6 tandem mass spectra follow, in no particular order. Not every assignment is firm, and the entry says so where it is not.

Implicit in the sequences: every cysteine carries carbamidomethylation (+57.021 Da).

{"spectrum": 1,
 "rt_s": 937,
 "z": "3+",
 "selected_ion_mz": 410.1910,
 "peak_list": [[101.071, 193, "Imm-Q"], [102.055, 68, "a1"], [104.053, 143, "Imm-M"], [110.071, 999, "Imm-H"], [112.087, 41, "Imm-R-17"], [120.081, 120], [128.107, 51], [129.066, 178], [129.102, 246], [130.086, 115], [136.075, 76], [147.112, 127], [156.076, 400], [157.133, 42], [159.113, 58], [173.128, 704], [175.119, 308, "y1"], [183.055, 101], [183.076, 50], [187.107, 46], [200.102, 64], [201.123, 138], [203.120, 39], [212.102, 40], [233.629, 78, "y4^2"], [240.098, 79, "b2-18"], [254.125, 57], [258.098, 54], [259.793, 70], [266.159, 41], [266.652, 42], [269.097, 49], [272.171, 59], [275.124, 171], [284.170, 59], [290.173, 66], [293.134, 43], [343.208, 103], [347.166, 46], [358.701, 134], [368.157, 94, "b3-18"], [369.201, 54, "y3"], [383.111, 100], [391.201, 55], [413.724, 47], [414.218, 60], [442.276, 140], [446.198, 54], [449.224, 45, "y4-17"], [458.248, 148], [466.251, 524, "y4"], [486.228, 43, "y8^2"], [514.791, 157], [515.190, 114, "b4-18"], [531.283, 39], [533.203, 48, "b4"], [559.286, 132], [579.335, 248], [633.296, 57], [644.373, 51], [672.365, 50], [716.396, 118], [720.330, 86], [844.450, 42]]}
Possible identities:
- EQQM[+15.9949]VMPGHR [very likely]
Modified residues: oxidation on M4
Share of listed intensity explained: 35%
Residues the ladder does not order: E1-Q2, Q3-M4, V5-M6, G8-H9

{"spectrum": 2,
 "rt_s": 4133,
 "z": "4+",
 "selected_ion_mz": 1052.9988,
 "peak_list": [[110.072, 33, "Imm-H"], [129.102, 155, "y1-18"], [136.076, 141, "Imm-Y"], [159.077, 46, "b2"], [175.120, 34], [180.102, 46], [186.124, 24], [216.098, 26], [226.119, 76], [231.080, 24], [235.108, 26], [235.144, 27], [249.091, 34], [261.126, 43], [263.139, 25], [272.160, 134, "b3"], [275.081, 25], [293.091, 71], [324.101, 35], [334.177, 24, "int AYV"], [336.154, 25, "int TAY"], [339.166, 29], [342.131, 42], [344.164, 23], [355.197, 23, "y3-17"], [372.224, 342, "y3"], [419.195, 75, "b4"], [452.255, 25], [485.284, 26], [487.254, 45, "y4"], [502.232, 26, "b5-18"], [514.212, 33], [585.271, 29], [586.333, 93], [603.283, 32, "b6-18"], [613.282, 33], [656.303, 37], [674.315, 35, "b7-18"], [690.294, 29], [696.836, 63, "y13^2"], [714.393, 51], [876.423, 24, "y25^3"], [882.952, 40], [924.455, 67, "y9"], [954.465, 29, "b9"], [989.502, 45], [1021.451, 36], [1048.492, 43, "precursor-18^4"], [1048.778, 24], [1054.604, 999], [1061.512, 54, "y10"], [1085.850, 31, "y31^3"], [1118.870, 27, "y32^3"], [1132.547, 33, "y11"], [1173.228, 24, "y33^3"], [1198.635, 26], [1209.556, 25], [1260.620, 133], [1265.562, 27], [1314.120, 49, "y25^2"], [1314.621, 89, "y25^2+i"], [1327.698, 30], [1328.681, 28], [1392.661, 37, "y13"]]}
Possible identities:
- SALM[+15.9949]TTAYVLDNTNAPLHDAADNSLSNPYAHGSGHVDPQK [very likely]
Modified residues: oxidation on M4
Share of listed intensity explained: 42%
Residues the ladder does not order: S1-A2, T5-A7, L10-A15, P16-N27, P28-Y29, G32-V36, P38-K40

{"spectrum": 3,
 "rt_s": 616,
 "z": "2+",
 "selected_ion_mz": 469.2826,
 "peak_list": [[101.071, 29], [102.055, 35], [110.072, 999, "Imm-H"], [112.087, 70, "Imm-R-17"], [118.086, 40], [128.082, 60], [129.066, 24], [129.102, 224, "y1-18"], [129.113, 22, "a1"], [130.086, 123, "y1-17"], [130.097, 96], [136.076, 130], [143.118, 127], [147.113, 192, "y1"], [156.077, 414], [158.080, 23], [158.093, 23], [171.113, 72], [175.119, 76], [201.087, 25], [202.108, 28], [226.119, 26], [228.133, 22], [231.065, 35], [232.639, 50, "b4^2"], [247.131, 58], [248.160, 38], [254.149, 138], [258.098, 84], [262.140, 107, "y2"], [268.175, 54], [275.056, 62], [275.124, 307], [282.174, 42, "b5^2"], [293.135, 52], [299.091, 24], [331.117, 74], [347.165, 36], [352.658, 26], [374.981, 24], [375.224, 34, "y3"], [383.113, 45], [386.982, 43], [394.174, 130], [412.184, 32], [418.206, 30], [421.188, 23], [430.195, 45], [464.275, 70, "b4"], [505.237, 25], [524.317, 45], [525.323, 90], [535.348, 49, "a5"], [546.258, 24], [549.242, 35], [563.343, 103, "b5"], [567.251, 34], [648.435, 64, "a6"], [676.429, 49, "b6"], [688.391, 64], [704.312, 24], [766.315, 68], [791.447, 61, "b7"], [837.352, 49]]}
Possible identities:
- RVHAVIDK [likely]

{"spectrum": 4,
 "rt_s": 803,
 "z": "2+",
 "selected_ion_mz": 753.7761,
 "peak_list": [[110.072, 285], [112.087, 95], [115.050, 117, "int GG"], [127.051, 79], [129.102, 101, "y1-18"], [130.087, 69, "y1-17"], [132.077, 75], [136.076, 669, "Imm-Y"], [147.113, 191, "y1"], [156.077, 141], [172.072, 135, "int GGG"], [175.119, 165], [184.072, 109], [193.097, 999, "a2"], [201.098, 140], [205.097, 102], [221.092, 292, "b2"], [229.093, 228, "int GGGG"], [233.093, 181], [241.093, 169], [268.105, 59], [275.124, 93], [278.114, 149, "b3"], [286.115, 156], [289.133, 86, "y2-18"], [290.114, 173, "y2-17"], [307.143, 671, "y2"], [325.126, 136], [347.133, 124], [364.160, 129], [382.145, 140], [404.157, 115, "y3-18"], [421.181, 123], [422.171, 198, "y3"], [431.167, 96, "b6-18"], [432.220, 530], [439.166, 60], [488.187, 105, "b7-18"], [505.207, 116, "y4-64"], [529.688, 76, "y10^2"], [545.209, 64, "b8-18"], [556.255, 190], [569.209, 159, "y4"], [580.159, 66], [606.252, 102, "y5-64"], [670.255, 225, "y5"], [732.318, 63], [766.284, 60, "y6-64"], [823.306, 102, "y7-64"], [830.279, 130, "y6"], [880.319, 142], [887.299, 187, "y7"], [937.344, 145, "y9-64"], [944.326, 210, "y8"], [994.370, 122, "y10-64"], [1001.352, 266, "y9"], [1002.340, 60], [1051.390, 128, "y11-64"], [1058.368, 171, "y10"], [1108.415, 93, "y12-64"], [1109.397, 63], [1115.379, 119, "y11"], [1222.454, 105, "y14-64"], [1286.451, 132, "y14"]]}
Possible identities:
- GYGGGGGGGGCTM[+15.9949]DCK [near certain]
Modified residues: oxidation on M13
Share of listed intensity explained: 66%
Residues the ladder does not order: G1-Y2

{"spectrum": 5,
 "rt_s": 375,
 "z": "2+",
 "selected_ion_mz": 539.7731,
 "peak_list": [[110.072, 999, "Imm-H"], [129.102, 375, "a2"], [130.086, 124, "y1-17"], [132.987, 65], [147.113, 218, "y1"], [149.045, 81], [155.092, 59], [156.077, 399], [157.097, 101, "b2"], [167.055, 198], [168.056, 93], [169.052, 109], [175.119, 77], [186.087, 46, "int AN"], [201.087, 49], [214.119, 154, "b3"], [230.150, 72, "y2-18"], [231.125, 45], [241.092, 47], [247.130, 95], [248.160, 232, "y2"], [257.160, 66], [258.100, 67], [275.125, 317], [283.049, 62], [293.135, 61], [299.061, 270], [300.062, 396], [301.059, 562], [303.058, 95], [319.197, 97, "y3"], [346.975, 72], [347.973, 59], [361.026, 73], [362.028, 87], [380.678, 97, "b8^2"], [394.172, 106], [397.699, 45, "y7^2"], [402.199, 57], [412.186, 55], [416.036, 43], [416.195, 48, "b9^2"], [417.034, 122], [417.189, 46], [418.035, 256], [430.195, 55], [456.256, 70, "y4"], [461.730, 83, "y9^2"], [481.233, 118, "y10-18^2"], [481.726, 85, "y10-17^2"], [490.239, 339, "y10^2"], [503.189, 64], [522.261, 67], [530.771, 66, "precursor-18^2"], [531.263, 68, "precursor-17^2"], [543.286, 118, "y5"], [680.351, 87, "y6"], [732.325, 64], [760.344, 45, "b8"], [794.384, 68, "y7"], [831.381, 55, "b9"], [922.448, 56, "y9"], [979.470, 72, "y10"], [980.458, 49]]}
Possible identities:
- VGGANHSHATK [near certain]
Modified residues: none
Share of listed intensity explained: 47%
Residues the ladder does not order: none

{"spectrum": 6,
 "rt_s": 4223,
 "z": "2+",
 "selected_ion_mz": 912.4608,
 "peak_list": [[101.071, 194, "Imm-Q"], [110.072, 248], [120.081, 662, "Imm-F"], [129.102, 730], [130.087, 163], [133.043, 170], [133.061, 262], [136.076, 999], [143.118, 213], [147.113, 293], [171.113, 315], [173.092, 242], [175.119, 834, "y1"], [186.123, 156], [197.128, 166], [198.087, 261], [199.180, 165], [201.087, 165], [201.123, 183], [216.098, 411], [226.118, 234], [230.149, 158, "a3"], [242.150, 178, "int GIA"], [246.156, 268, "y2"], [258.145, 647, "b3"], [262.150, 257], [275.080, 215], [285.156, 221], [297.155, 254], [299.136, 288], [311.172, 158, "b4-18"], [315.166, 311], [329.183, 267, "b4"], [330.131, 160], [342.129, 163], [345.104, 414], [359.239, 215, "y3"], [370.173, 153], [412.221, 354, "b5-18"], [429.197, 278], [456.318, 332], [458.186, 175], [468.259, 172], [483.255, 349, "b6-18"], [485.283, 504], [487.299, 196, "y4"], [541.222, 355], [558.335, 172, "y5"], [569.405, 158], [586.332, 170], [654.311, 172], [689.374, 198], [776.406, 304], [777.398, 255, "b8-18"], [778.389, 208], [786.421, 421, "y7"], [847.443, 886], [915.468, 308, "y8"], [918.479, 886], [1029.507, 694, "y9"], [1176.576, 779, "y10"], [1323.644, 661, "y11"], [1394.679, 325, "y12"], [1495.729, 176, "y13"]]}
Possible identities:
- SGIATAFFNENNAQLAR [very likely]
Modified residues: none
Share of listed intensity explained: 40%
Residues the ladder does not order: S1-I3

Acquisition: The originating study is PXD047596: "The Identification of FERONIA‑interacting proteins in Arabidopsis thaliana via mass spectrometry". Origin (species): Arabidopsis thaliana. The sample was digested using trypsin. Setup: Q Exactive HF-X, HCD.